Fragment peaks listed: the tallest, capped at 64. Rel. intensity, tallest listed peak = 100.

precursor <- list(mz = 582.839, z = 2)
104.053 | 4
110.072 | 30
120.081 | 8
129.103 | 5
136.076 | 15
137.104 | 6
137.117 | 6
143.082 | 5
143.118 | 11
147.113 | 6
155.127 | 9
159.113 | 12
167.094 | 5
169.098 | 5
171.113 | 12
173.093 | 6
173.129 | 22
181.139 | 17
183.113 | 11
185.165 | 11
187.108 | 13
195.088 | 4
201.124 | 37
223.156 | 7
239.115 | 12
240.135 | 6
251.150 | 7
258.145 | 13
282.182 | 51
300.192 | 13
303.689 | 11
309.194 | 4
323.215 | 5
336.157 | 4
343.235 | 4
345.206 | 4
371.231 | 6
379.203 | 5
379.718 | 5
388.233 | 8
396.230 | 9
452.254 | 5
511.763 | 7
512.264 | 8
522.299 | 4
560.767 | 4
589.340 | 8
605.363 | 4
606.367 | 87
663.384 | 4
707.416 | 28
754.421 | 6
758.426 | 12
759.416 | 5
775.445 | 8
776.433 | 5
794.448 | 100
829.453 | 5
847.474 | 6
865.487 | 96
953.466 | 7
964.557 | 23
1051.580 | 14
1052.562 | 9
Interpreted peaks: 143.118 [internal-VA-CO] | 159.113 [internal-SV-CO] | 169.098 [internal-SV-H2O] | 171.113 [internal-VA] | 173.129 [a2] | 181.139 [y1] | 183.113 [b2-H2O] | 187.108 [internal-SV] | 201.124 [b2] | 240.135 [internal-SVA-H2O] | 258.145 [internal-SVA] | 282.182 [b3-H2O] | 300.192 [b3] | 303.689 [y5++] | 309.194 [y2] | 343.235 [a4] | 345.206 [y6-H2O++] | 371.231 [b4] | 379.203 [y3-NH3] | 396.230 [y3] | 589.340 [y5-NH3] | 606.367 [y5] | 707.416 [y6] | 776.433 [y7-H2O] | 794.448 [y7] | 847.474 [y8-H2O] | 865.487 [y8] | 964.557 [y9] | 1051.580 [y10]
Peptide call: LSVASTPISQR[Label:13C(6)] [0.99]
Chemical formula: C43[13C]6H87N15O17 | Calculated monoisotopic mass: 1163.6606 Da | Bond coverage: 9 of 10 | Source protein: Nucleolar and spindle-associated protein 1 (NUSAP1, Q9BXS6) | Residues: 239-249 | Neutral mass: 1163.663 Da

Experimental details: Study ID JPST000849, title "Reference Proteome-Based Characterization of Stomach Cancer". The sample comes from Homo sapiens. Conditions of this sample: strain: SNU-16; material: cells; health: stomach cancer; fraction: fraction 6. Protein digestion was performed with trypsin. Fragmentation: HCD; instrument: Q Exactive.